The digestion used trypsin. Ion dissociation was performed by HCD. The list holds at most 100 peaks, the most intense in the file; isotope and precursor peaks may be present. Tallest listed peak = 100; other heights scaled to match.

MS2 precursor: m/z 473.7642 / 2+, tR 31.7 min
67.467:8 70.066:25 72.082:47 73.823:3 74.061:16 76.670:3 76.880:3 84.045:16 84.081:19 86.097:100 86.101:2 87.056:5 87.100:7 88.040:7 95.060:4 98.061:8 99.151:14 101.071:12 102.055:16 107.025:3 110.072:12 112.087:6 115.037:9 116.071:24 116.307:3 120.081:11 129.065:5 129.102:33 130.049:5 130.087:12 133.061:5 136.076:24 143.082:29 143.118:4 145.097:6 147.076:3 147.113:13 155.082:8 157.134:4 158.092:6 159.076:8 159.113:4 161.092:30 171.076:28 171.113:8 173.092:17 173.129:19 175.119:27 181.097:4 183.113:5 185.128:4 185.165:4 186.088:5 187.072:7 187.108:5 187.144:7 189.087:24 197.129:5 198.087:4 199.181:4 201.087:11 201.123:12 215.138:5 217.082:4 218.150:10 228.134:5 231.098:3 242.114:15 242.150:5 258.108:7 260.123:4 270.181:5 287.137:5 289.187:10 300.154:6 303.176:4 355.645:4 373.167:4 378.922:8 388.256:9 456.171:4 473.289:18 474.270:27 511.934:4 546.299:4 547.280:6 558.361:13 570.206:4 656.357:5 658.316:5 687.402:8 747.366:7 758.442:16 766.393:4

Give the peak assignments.
147.113 (y1), 218.150 (y2), 289.187 (y3), 388.256 (y4), 558.361 (y6), 687.402 (y7), 758.442 (y8), 189.087 (b2), 260.123 (b3), 129.102 (y1-18), 130.087 (y1-17), 201.123 (y2-17), 171.076 (b2-18), 242.114 (b3-18), 161.092 (a2), 242.150 (int VAA), 258.108 (int AEG), 270.181 (int GLV), 300.154 (int EGL), 72.082 (Imm-V), 74.061 (Imm-T), 84.045 (Imm-E-18), 84.081 (Imm-K-17), 86.097 (Imm-L/I), 102.055 (Imm-E), 87.100 (Imm-L/I+i)

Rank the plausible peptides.
STAEGLVAAK
Confidence: 99%
Competing matches: none

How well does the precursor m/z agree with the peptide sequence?
The m/z calculates to 473.7638, so the error is +0.8 ppm.